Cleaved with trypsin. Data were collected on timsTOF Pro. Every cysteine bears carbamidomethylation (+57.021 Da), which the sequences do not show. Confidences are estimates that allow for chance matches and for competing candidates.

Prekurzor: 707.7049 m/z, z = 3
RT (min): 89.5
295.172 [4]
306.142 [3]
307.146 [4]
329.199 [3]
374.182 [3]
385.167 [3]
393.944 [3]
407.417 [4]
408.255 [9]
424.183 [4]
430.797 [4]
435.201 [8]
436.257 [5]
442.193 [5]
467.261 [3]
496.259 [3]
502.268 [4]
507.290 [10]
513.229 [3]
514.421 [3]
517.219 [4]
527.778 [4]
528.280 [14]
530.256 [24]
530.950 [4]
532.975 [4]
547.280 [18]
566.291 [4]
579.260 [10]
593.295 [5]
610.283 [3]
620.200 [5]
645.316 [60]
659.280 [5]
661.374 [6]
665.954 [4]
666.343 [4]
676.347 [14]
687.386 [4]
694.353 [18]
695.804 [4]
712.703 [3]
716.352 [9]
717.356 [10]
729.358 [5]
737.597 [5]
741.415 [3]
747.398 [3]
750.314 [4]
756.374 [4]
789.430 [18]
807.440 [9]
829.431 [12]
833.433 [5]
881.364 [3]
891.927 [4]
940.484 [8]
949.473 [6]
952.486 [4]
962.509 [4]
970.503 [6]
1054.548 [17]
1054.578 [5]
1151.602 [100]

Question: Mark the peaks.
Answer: 1151.602: y11, 645.316: y6, 530.256: b5-NH3, 694.353: b6, 789.430: b7-H2O, 547.280: b5, 1054.548: y10, 676.347: b6-H2O, 829.431: y8, 507.290: int PPQLA, 807.440: b7, 716.352: y7, 940.484: y17++, 970.503: b8, 442.193: int PTQD, 436.257: int PPQL, 952.486: b8-H2O, 527.778: y10++, 306.142: int SFA

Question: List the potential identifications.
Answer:
1. QISFAFLYPPQLAPTQDGK (confidence 0.99)

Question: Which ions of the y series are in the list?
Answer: y6, y7, y8, y10, y11 and y17.

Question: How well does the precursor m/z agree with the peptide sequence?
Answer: The computed m/z is 707.7054; the error is therefore -0.6 ppm.

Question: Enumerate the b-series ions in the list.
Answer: b5, b6, b7 and b8.